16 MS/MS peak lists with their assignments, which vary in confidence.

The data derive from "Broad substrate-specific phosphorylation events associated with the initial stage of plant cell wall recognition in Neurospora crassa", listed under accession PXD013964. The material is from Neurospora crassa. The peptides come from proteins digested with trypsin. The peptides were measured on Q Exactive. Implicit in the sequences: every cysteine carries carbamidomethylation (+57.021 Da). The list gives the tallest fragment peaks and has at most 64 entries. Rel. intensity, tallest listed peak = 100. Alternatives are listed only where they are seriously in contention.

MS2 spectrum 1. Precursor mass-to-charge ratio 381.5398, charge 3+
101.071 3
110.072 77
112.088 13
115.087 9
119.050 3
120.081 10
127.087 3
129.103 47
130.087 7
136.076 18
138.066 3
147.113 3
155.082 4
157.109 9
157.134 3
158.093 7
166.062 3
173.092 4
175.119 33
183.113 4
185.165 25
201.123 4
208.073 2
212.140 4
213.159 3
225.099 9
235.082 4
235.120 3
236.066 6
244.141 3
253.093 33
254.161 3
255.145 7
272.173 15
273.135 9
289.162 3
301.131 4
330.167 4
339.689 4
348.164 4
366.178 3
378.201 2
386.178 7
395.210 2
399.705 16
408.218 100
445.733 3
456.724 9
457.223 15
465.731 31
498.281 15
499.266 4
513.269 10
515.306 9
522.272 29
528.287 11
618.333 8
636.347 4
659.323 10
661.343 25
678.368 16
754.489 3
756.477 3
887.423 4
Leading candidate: VLDHYSRPR (confident)
Explained peaks:
y1: 175.119
y2: 272.173
y4: 515.306
y5: 678.368
y5^2: 339.689
y6^2: 408.218
y7^2: 465.731
y8^2: 522.272
b2: 213.159
y1-H2O: 157.109
y1-NH3: 158.093
y2-H2O: 254.161
y2-NH3: 255.145
y4-NH3: 498.281
y5-NH3: 661.343
y6-NH3^2: 399.705
y7-H2O^2: 456.724
y7-NH3^2: 457.223
y8-H2O^2: 513.269
a2: 185.165
DH-CO internal: 225.099
SR internal: 244.141
DH internal: 253.093
HY-CO internal: 273.135
HY internal: 301.131
LDH internal: 366.178
immonium H: 110.072
immonium R-NH3: 112.088
immonium Y: 136.076

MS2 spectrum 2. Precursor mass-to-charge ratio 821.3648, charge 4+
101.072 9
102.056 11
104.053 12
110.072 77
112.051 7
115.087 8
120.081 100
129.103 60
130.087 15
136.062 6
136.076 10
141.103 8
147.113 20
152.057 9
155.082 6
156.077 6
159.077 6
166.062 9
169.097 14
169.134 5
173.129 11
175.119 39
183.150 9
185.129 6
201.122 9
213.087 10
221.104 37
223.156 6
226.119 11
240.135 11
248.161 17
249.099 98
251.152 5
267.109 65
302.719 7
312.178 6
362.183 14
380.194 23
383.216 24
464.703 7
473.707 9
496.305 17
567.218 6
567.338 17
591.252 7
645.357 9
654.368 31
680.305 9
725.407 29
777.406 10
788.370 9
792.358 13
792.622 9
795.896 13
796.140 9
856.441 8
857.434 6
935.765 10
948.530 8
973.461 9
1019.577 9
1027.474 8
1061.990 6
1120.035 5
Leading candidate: EHINDAEHVS(ph)GSEEDKENYAFRPATQTK (possible) or EHINDAEHVSGS(ph)EEDKENYAFRPATQTK (possible)
The site of the modification is ambiguous.
Explained peaks for the first candidate:
y1: 147.113
y2: 248.161
y6: 645.357
y8: 948.530
y9: 1019.577
y13^2: 777.406
b2: 267.109
b3: 380.194
b6: 680.305
b8^2: 473.707
y1-H2O: 129.103
y1-NH3: 130.087
y20-H3PO4^2: 1120.035
b2-H2O: 249.099
b3-H2O: 362.183
b5-H2O: 591.252
b8-H2O^2: 464.703
b9-H2O: 1027.474
a1: 102.056
PA-CO internal: 141.103
PA internal: 169.097
HI-CO internal: 223.156
HI internal: 251.152
immonium Q: 101.072
immonium H: 110.072
immonium F: 120.081
immonium Y: 136.076

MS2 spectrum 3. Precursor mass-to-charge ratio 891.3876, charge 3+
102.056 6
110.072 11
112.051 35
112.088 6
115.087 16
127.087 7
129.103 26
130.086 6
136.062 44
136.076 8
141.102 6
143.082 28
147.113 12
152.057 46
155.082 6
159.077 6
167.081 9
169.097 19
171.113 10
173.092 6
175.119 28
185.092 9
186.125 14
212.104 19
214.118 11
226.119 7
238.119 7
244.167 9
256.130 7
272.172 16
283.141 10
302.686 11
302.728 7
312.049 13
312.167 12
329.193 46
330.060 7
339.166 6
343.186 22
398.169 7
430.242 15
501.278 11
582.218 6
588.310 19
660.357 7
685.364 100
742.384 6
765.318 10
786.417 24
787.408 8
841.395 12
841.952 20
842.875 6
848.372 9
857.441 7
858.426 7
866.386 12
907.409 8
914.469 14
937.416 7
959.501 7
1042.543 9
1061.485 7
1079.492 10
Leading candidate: AAAPSWGHEATPNADS(ph)DGATPSATPGR (probable) or AAAPSWGHEAT(ph)PNADSDGATPSATPGR (unlikely)
The site of the modification is ambiguous.
Explained peaks for the first candidate:
y1: 175.119
y3: 329.193
y4: 430.242
y5: 501.278
y6: 588.310
y7: 685.364
y7^2: 343.186
y8: 786.417
y9: 857.441
y10: 914.469
b2: 143.082
b3: 214.118
b9: 907.409
b11: 1079.492
y3-NH3: 312.167
b11-H2O: 1061.485
a2: 115.087
a3: 186.125
PG-CO internal: 127.087
AP-CO internal: 141.102
PG internal: 155.082
SA internal: 159.077
PS-H2O internal: 167.081
AP internal: 169.097
AT internal: 173.092
PS internal: 185.092
PN internal: 212.104
APS-H2O internal: 238.119
APS internal: 256.130
PNA internal: 283.141
PNAD internal: 398.169
immonium E: 102.056
immonium H: 110.072
immonium R-NH3: 112.088

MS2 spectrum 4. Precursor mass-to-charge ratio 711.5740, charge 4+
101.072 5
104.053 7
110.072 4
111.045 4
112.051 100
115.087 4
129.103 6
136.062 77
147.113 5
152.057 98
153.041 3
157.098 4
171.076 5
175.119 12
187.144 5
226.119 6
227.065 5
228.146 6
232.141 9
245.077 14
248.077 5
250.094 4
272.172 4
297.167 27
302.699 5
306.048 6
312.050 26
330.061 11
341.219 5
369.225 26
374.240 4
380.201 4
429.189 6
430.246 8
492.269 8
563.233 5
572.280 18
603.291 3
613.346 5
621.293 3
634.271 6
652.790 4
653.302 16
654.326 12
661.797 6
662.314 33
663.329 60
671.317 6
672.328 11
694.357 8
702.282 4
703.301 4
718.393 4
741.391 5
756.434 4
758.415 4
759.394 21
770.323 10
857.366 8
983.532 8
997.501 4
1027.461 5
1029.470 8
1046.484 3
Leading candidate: T(ph)MTHTATSNTNPPPSNQPQQQQGGIK (unlikely) or TMTHT(ph)ATSNTNPPPSNQPQQQQGGIK (unlikely) or TMTHTATSNT(ph)NPPPSNQPQQQQGGIK (unlikely) or TMTHTATS(ph)NTNPPPSNQPQQQQGGIK (unlikely)
The site of the modification is ambiguous.
Explained peaks for the first candidate:
y1: 147.113
y4: 374.240
y7: 758.415
y9: 983.532
y9^2: 492.269
y1-H2O: 129.103
y7-NH3: 741.391
immonium Q: 101.072
immonium M: 104.053
immonium H: 110.072

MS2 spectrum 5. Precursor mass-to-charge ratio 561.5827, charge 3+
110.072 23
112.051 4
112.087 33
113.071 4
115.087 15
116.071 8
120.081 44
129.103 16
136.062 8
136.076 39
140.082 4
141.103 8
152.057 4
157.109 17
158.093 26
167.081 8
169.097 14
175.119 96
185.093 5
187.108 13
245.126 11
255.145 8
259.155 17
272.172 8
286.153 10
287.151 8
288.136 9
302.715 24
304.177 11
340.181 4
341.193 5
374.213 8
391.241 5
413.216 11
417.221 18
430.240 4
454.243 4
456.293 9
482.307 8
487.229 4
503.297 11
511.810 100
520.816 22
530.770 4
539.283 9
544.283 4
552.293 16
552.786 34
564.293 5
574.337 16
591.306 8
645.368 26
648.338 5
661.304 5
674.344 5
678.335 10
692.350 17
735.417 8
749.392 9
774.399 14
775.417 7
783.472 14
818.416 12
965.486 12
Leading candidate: AASFAGIGS(ph)YNFGQGR (possible) or AAS(ph)FAGIGSYNFGQGR (unlikely) or AASFAGIGSY(ph)NFGQGR (unlikely)
The site of the modification is ambiguous.
Explained peaks for the first candidate:
y1: 175.119
y4: 417.221
y5: 564.293
y6: 678.335
y1-H2O: 157.109
y1-NH3: 158.093
y6-NH3: 661.304
b6-H2O: 487.229
a2: 115.087
immonium R-NH3: 112.087
immonium F: 120.081
immonium Y: 136.076

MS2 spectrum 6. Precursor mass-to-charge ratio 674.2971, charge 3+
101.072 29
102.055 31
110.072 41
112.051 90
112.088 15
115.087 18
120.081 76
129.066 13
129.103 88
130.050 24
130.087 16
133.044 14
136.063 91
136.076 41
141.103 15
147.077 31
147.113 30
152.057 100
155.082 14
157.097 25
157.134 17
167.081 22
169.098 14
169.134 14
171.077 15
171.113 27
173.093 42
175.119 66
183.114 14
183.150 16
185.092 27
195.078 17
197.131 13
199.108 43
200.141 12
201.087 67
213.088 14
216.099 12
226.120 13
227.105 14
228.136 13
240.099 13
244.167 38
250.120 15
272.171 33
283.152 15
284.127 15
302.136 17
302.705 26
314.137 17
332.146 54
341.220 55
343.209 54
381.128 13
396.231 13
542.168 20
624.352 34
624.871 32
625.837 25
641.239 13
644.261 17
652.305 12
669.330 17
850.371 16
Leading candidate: GRS(ph)PPSPLPSDGGYDDPAR (possible) or GRSPPS(ph)PLPSDGGYDDPAR (unlikely)
The site of the modification is ambiguous.
Explained peaks for the first candidate:
y1: 175.119
y3: 343.209
y8: 850.371
b3: 381.128
b3-H3PO4: 283.152
b6-H2O: 644.261
immonium R-NH3: 112.088
immonium Y: 136.076

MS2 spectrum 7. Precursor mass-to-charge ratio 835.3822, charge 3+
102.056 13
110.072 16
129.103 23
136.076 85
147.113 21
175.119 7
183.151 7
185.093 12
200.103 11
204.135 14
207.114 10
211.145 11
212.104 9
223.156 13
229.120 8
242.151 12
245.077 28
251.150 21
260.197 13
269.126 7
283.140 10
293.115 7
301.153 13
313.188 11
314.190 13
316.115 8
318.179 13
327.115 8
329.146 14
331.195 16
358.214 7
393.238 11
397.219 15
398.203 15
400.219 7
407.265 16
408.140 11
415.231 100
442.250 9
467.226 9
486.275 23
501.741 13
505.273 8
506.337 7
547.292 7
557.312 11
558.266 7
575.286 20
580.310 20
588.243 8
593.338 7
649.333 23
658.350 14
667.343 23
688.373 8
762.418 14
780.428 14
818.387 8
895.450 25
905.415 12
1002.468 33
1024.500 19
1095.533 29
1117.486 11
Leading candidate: HLTDLSIDEAYEDPSCTAAPNGK (confident)
Explained peaks:
y1: 147.113
y2: 204.135
y3: 318.179
y4: 415.231
y5: 486.275
y6: 557.312
y7: 658.350
y8: 818.387
y9: 905.415
y10: 1002.468
y10^2: 501.741
y11: 1117.486
b2: 251.150
b4: 467.226
b5: 580.310
b6: 667.343
b7: 780.428
b8: 895.450
b9: 1024.500
b10: 1095.533
y1-H2O: 129.103
y3-NH3: 301.153
y4-H2O: 397.219
y4-NH3: 398.203
b6-H2O: 649.333
b7-H2O: 762.418
a2: 223.156
PS internal: 185.093
PN internal: 212.104
DL internal: 229.120
DE internal: 245.077
PNG internal: 269.126
APN internal: 283.140
YE internal: 293.115
DEA internal: 316.115
YED internal: 408.140
PSCTAA internal: 588.243
immonium E: 102.056
immonium H: 110.072
immonium Y: 136.076

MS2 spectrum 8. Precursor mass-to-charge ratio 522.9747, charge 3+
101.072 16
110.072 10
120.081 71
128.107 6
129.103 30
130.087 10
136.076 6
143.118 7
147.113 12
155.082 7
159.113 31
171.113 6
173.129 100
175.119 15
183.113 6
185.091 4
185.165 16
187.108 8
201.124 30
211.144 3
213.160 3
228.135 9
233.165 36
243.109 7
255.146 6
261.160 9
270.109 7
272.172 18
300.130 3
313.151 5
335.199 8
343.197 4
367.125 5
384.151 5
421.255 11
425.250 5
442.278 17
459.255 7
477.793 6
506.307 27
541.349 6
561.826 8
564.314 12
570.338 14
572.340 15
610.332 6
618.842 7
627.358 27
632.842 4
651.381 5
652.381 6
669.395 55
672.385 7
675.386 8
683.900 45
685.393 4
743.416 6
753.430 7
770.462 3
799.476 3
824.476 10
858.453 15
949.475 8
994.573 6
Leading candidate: TVLNQGLATQLRPR (confident)
Explained peaks:
y1: 175.119
y2: 272.172
y6: 770.462
y7^2: 421.255
y8^2: 477.793
y9^2: 506.307
y10^2: 570.338
y11^2: 627.358
y12^2: 683.900
b2: 201.124
y2-NH3: 255.146
y5-NH3: 652.381
y6-NH3: 753.430
y7-NH3: 824.476
y9-NH3: 994.573
y10-NH3^2: 561.826
y11-NH3^2: 618.842
y12-NH3^2: 675.386
b2-H2O: 183.113
a2: 173.129
GL-CO internal: 143.118
GL internal: 171.113
VL-CO internal: 185.165
VL internal: 213.160
LN internal: 228.135
NQ internal: 243.109
NQG internal: 300.130
TQL internal: 343.197
immonium Q: 101.072

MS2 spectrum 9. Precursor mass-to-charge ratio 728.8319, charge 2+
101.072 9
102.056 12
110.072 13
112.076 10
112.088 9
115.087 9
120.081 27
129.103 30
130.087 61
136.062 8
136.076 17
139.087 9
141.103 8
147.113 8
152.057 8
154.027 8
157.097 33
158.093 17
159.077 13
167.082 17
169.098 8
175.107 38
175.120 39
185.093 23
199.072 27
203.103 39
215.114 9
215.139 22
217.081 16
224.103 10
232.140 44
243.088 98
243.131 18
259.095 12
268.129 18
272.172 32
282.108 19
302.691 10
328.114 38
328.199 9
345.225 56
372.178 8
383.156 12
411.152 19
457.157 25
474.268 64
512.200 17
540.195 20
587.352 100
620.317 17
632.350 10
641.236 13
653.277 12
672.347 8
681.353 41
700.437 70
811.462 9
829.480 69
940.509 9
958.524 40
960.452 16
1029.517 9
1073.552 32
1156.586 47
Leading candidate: TTT(ph)DEEIIELGR (probable)
Explained peaks:
y1: 175.120
y2: 232.140
y3: 345.225
y4: 474.268
y5: 587.352
y6: 700.437
y7: 829.480
y8: 958.524
y9: 1073.552
b2: 203.103
y1-NH3: 158.093
y2-NH3: 215.114
y3-NH3: 328.199
y7-H2O: 811.462
y8-H2O: 940.509
y10-H3PO4: 1156.586
b2-H2O: 185.093
a2: 175.107
EE internal: 259.095
EEI internal: 372.178
immonium E: 102.056
immonium R-NH3: 112.088

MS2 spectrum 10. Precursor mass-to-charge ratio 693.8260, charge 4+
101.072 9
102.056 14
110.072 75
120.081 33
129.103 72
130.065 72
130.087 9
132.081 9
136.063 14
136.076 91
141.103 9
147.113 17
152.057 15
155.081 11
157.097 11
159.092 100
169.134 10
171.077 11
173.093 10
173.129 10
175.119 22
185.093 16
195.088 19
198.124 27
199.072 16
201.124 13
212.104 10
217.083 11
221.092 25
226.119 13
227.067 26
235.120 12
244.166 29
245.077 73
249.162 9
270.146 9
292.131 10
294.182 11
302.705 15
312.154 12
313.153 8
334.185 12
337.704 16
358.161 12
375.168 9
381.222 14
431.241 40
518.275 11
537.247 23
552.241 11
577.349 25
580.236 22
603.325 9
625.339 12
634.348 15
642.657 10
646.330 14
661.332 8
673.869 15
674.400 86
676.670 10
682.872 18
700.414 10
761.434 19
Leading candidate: TS(ph)VSAESLKPVTDNSDNWSPPVHPK (possible) or T(ph)SVSAESLKPVTDNSDNWSPPVHPK (unlikely) or TSVS(ph)AESLKPVTDNSDNWSPPVHPK (unlikely) or TSVSAES(ph)LKPVTDNSDNWSPPVHPK (unlikely)
The site of the modification is ambiguous.
Explained peaks for the first candidate:
y1: 147.113
y2: 244.166
y3: 381.222
y5: 577.349
y6: 674.400
y6^2: 337.704
y7: 761.434
y1-H2O: 129.103
y1-NH3: 130.087
b2-H3PO4: 171.077
b3-H3PO4: 270.146
PPV internal: 294.182
PPVH internal: 431.241
immonium E: 102.056
immonium H: 110.072
immonium W: 159.092

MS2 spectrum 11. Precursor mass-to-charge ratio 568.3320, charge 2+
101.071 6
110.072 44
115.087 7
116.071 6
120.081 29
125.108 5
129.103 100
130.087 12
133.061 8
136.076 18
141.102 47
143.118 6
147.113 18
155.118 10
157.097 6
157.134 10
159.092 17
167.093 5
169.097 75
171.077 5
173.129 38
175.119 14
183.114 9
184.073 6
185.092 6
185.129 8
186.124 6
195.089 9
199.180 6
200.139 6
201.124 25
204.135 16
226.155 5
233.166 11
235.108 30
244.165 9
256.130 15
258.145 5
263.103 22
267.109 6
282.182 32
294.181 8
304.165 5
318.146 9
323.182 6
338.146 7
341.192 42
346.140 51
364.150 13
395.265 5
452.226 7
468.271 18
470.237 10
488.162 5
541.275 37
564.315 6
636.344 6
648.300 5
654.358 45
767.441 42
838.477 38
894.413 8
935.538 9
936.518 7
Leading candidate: LSPALIAEHGK (probable)
Explained peaks:
y1: 147.113
y2: 204.135
y3: 341.192
y4: 470.237
y5: 541.275
y6: 654.358
y7: 767.441
y8: 838.477
y9: 935.538
y9^2: 468.271
b2: 201.124
y1-H2O: 129.103
y1-NH3: 130.087
y2-H2O: 186.124
y3-H2O: 323.182
y4-H2O: 452.226
y6-H2O: 636.344
b2-H2O: 183.114
a2: 173.129
SPA internal: 256.130
PAL internal: 282.182
AEH internal: 338.146
PALI internal: 395.265
immonium H: 110.072

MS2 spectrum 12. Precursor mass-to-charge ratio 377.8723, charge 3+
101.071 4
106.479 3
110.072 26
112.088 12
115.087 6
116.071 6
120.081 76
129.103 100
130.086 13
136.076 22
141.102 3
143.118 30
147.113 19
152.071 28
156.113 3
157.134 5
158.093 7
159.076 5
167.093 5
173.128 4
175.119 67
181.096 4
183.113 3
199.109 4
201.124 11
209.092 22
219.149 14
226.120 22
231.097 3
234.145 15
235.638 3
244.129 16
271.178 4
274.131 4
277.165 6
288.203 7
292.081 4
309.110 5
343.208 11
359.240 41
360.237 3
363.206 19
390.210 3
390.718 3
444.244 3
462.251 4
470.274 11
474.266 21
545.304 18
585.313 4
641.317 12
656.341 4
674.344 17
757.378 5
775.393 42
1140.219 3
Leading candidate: LDKTEADAIR (confident)
Explained peaks:
y1: 175.119
y2: 288.203
y3: 359.240
y4: 474.266
y5: 545.304
y6: 674.344
y7: 775.393
y1-NH3: 158.093
y2-NH3: 271.178
y6-H2O: 656.341
y7-H2O: 757.378
b6-NH3: 641.317
a2: 201.124
immonium R-NH3: 112.088

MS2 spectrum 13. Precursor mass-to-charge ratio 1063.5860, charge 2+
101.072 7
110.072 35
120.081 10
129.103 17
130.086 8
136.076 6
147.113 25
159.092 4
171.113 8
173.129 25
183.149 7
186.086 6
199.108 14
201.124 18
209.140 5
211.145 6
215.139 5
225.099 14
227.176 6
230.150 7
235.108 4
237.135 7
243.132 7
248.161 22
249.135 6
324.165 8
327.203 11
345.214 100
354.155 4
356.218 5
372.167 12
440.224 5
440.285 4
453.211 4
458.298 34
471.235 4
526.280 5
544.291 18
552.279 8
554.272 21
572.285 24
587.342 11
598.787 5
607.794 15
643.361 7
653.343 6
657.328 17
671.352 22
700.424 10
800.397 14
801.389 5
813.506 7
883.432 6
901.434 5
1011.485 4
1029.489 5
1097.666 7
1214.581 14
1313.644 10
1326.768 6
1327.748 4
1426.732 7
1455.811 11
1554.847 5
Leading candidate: TVFSHVETQGQVLLELPTK (probable)
Explained peaks:
y1: 147.113
y2: 248.161
y3: 345.214
y4: 458.298
y5: 587.342
y6: 700.424
y7: 813.506
y10: 1097.666
y12: 1326.768
y13: 1455.811
b2: 201.124
b5: 572.285
b6: 671.352
b7: 800.397
b8: 901.434
b9: 1029.489
b11: 1214.581
b11^2: 607.794
b12: 1313.644
b12^2: 657.328
b13: 1426.732
y1-H2O: 129.103
y1-NH3: 130.086
y2-H2O: 230.150
y3-H2O: 327.203
y4-H2O: 440.285
b5-H2O: 554.272
b6-H2O: 653.343
b8-H2O: 883.432
b9-H2O: 1011.485
b11-H2O^2: 598.787
a2: 173.129
a5: 544.291
a6: 643.361
PT-CO internal: 171.113
LP-CO internal: 183.149
QG internal: 186.086
PT internal: 199.108
HV-CO internal: 209.140
LP internal: 211.145
LE-CO internal: 215.139
SH internal: 225.099
LL internal: 227.176
FS internal: 235.108
HV internal: 237.135
LE internal: 243.132
SHV internal: 324.165
FSH-H2O internal: 354.155
LLE internal: 356.218
FSH internal: 372.167
SHVE internal: 453.211
VFSH internal: 471.235
immonium Q: 101.072
immonium H: 110.072
immonium F: 120.081

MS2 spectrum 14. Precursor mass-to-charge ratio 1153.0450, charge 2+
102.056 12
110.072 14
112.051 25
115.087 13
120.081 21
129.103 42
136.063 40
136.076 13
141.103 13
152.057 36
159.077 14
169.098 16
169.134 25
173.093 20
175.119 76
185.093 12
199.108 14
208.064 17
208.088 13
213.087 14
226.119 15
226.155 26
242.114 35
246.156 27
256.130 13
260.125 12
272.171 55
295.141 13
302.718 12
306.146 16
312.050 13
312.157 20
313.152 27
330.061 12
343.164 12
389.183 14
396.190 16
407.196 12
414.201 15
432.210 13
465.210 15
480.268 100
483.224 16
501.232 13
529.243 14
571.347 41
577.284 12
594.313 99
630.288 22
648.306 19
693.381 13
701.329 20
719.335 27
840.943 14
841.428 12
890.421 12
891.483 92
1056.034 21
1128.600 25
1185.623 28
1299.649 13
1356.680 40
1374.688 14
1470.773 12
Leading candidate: SATATS(ph)FAIGNGPASPTVNPHAR as its M+1 isotope (probable)
Explained peaks:
y1: 175.119
y2: 246.156
y4: 480.268
y5: 594.313
y6: 693.381
y8: 891.483
y14: 1374.688
b2: 159.077
b3: 260.125
b5: 432.210
y5-NH3: 577.284
y11-H2O: 1128.600
y12-H2O: 1185.623
y13-H2O: 1299.649
y14-H2O: 1356.680
b3-H2O: 242.114
b4-H2O: 313.152
b5-H2O: 414.201
b6-H3PO4: 501.232
b7-H3PO4: 648.306
b8-H3PO4: 719.335
PA-CO internal: 141.103
PA internal: 169.098
AT internal: 173.093
SP internal: 185.093
PT internal: 199.108
GPA internal: 226.119
PAS internal: 256.130
immonium H: 110.072
immonium F: 120.081

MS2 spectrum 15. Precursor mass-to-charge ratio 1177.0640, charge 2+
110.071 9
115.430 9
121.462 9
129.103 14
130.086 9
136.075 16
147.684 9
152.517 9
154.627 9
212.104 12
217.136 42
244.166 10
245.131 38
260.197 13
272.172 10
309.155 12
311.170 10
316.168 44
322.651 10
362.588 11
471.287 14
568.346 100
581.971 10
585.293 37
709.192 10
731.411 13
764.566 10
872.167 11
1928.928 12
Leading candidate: MLAVTSQYSHEPYDYPPNIK (probable)
Explained peaks:
y2: 260.197
y4: 471.287
y5: 568.346
y6: 731.411
b2: 245.131
b3: 316.168
y1-H2O: 129.103
y1-NH3: 130.086
a2: 217.136
PN internal: 212.104
PPN internal: 309.155
immonium H: 110.071
immonium Y: 136.075

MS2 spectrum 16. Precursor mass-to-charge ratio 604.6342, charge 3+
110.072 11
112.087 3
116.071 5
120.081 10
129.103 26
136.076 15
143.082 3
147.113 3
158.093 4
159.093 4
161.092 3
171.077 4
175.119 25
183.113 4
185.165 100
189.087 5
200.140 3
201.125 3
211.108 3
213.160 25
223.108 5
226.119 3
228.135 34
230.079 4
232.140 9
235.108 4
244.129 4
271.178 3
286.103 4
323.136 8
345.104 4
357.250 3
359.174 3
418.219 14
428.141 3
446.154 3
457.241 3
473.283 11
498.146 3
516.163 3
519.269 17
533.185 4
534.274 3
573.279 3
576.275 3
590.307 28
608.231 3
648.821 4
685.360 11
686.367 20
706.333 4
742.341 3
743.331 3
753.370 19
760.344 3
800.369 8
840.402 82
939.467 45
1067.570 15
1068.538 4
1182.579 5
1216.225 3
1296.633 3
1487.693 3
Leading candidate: VLSTDNDKVSYATWGR (confident)
Explained peaks:
y1: 175.119
y2: 232.140
y3: 418.219
y4: 519.269
y5: 590.307
y6: 753.370
y7: 840.402
y8: 939.467
y9: 1067.570
y10: 1182.579
y11: 1296.633
y11^2: 648.821
y12^2: 706.333
y14^2: 800.369
b2: 213.160
y1-NH3: 158.093
y5-NH3: 573.279
a2: 185.165
ST-CO internal: 161.092
ST-H2O internal: 171.077
LS-H2O internal: 183.113
ST internal: 189.087
LS internal: 201.125
DN internal: 230.079
YA internal: 235.108
DK internal: 244.129
DND internal: 345.104
ATW internal: 359.174
TDND internal: 446.154
NDKV internal: 457.241
immonium R-NH3: 112.087
immonium Y: 136.076
immonium W: 159.093